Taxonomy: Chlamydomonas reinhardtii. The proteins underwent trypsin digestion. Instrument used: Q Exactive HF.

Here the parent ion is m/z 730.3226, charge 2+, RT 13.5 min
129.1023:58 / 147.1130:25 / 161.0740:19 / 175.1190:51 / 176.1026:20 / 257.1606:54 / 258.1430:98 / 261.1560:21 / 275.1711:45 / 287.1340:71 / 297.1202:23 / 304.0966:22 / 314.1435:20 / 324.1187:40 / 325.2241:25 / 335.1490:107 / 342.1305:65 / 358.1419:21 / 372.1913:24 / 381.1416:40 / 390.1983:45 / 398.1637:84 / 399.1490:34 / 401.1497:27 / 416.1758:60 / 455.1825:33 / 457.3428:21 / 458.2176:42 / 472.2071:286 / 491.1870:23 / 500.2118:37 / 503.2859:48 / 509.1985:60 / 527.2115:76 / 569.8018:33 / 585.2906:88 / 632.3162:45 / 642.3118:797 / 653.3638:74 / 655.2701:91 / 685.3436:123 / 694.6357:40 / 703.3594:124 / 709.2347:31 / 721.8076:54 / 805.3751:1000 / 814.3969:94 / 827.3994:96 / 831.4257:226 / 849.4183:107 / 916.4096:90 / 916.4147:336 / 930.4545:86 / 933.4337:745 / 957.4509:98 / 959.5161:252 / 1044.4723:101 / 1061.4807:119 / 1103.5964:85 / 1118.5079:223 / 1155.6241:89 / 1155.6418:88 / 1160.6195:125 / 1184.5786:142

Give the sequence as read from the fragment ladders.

The 2+ precursor ion, m/z 730.3226, has neutral mass 1458.631 Da.

y fragments, read from the C-terminus, starting with one water and one proton (19.018):
y1 175.1190: +156.1012 = R
y2 335.1490: +160.0300 = C(+57.02)
y3 472.2071: +137.0581 = H
y4 585.2906: +113.0835 = L/I
y5 642.3118: +57.0212 = G
y6 805.3751: +163.0633 = Y
y7 933.4337: +128.0586 = Q
y8 1061.4807: +128.0470 = Q
y9 1118.5079: +57.0272 = G
Intact peptide (MH+) less the final y ion: 341.13 = a stretch that the mass alone does not identify

From the N-terminus, the b series, with one proton (1.007) as its origin:
b? 342.1305: +341.1232 = a stretch that the mass alone does not identify
b? 399.1490: +57.0185 = G
b? 527.2115: +128.0625 = Q
b? 655.2701: +128.0586 = Q

That gives {341.1232}GQQYGLHC(cam)R; these steps do not settle the rest. L = Leu or Ile.

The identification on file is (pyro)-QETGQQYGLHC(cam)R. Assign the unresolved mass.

Gap 341.1232 -> (pyro)-QET (341.122)
Whole peptide: calculated 1458.631 Da, measured 1458.631.

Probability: 99%
Identified fragments: y1 (175.1190) | y2 (335.1490) | y3 (472.2071) | y4 (585.2906) | y5 (642.3118) | y6 (805.3751) | y7 (933.4337) | y8 (1061.4807) | y9 (1118.5079) | b3 (342.1305) | b4 (399.1490) | b5 (527.2115) | b6 (655.2701) | y3-NH3 (455.1825) | y7-NH3 (916.4096) | y8-NH3 (1044.4723) | b3-H2O (324.1187) | b4-H2O (381.1416) | b5-H2O (509.1985) | precursor-NH3++ (721.8076) | internal TGQ (287.1340) | internal GQQ (314.1435) | internal ETGQ (416.1758)